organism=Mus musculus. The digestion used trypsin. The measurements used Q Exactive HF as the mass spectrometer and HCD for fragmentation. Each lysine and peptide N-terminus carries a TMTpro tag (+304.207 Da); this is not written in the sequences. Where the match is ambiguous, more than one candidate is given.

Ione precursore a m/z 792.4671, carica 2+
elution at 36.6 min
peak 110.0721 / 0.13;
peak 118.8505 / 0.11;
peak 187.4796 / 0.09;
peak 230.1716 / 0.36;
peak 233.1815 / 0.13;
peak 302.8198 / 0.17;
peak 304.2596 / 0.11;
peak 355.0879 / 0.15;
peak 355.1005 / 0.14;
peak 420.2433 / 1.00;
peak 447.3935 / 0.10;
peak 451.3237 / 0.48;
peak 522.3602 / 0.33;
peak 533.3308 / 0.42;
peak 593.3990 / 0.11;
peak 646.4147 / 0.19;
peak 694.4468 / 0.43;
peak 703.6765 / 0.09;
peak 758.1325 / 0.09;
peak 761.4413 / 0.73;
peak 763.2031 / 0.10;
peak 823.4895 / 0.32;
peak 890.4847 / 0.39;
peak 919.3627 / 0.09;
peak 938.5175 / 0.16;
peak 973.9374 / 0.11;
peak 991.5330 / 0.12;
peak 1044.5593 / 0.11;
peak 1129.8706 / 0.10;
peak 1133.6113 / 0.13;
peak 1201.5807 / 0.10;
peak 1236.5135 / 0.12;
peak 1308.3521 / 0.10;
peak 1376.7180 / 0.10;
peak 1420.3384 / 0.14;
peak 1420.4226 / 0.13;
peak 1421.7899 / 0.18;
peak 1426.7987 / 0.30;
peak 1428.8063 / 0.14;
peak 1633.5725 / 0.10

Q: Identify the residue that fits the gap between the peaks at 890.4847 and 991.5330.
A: Spacing 101.0483 -> threonine (T), residue mass 101.0477.

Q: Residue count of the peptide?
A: 9 amino acid residues.

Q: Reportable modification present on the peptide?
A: The answer is no.

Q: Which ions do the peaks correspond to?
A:
| m/z | ion |
|---|---|
| 420.2433 | b1 |
| 451.3237 | y1 |
| 522.3602 | y2 |
| 533.3308 | b2 |
| 593.3990 | y3 |
| 646.4147 | b3 |
| 694.4468 | y4 |
| 761.4413 | b4 |
| 823.4895 | y5 |
| 890.4847 | b5 |
| 938.5175 | y6 |
| 991.5330 | b6 |
| 1044.5593 | b7-H2O |
| 1133.6113 | b8 |

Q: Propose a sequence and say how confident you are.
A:
1) DILDETAAK 99%

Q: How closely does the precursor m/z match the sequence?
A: The error is +8.4 ppm relative to the theoretical m/z of 792.4604.

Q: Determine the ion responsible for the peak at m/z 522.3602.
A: Identity of m/z 522.3602: y2 - the last 2 residues (AK), charge 1+.